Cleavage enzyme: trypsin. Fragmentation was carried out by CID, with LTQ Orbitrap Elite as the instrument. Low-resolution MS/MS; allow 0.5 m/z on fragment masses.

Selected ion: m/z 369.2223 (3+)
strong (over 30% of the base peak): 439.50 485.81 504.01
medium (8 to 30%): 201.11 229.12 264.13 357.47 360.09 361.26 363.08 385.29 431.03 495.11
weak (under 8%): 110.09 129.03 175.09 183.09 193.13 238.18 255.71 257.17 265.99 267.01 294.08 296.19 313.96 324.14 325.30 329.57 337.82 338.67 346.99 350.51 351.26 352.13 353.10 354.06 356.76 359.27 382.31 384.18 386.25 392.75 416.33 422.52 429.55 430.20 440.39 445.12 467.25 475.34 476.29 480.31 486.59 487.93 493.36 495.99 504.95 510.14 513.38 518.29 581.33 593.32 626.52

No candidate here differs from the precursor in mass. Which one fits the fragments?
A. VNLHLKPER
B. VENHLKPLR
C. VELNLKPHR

Choose B, VENHLKPLR.

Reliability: confident
Peak annotations:
- 504.01: y8(2+)
- 439.50: y7(2+)
- 385.29: y3
- 361.26: b6(2+)
- 201.11: a2
- 229.12: b2
- 386.25: y3 M+1
- 110.09: Imm-H
- 513.38: y4
- 175.09: y1
- 480.31: b4
- 593.32: b5
- 626.52: y5